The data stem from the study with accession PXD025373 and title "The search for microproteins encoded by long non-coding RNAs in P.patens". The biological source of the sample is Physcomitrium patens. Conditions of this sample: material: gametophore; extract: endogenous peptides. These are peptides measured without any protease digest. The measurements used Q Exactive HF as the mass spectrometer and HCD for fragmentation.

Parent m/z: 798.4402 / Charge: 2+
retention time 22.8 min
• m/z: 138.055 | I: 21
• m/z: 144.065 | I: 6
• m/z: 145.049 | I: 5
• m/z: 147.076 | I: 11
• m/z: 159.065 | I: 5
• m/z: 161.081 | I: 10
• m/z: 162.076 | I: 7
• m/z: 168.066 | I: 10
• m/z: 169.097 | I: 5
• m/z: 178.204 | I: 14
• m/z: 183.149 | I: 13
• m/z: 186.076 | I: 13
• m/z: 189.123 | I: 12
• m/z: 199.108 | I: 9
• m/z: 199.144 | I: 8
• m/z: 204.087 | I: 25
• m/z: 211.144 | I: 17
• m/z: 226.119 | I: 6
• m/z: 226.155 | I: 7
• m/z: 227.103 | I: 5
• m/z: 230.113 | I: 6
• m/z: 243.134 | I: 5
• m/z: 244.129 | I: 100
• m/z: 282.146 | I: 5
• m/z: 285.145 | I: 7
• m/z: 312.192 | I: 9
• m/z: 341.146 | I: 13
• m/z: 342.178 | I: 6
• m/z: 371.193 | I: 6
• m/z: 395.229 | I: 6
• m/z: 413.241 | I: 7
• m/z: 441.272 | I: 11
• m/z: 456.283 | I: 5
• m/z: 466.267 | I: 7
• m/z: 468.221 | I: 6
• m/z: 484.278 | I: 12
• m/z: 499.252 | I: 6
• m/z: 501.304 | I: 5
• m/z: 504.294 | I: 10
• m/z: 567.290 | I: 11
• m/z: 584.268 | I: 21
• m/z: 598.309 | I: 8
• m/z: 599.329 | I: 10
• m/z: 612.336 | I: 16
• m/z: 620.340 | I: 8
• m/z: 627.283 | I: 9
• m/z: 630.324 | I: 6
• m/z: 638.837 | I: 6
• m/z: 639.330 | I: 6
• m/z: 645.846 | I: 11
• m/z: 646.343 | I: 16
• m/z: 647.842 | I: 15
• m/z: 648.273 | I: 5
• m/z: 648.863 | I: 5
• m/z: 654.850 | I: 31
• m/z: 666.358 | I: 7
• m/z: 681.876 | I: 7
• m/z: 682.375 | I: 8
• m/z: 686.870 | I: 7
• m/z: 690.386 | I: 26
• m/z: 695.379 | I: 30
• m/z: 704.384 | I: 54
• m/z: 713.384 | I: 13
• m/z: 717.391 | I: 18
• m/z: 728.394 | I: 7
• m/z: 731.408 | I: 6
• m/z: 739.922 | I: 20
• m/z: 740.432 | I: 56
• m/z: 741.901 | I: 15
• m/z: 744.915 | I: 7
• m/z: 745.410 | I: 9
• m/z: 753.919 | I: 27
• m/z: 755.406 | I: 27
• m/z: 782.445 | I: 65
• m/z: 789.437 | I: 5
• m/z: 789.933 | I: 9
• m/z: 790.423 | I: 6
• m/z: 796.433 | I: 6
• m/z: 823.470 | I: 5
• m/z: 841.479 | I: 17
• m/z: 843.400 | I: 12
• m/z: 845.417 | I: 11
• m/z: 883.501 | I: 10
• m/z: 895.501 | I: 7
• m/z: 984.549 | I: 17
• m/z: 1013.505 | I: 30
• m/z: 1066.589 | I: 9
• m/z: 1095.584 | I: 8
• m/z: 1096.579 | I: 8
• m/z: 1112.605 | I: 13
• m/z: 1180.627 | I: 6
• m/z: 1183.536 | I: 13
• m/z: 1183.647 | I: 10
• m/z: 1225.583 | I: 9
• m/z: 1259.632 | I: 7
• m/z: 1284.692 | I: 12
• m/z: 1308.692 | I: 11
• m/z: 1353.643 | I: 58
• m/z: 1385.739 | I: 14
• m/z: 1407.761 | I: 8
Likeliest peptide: LPTTAQTKPQGGQVVA, secure
Modifications: none; Elemental formula: C69H118N20O23; Monoisotopic mass: 1594.8679 Da; Precursor mass error: -1.3 ppm; Explained intensity: 40%; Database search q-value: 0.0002; Source protein: 20 kDa chaperonin, chloroplastic (LOC112272813, A0A2K1IX56); Protein's organism: Physcomitrium patens; Measured neutral mass: 1594.866 Da; Order not shown by the fragments: P9-Q10
Peaks accounted for: [(189.123, "y2"), (755.406, "y8"), (883.501, "y9"), (984.549, "y10"), (1112.605, "y11"), (1183.647, "y12"), (1284.692, "y13"), (1385.739, "y14"), (741.901, "y15^2"), (211.144, "b2"), (312.192, "b3"), (413.241, "b4"), (484.278, "b5"), (612.336, "b6"), (713.384, "b7"), (841.479, "b8"), (1066.589, "b10"), (1180.627, "b12"), (1308.692, "b13"), (654.850, "b13^2"), (1407.761, "b14"), (704.384, "b14^2"), (753.919, "b15^2"), (1095.584, "y11-17"), (395.229, "b4-18"), (466.267, "b5-18"), (695.379, "b7-18"), (823.470, "b8-18"), (645.846, "b13-18^2"), (646.343, "b13-17^2"), (744.915, "b15-18^2"), (745.410, "b15-17^2"), (183.149, "a2"), (456.283, "a5"), (789.437, "prec-18^2"), (789.933, "prec-17^2"), (342.178, "internal-GGQV"), (371.193, "internal-PTTA"), (468.221, "internal-PQGGQ"), (499.252, "internal-PTTAQ"), (567.290, "internal-PQGGQV"), (1096.579, "y11-17 M+1")]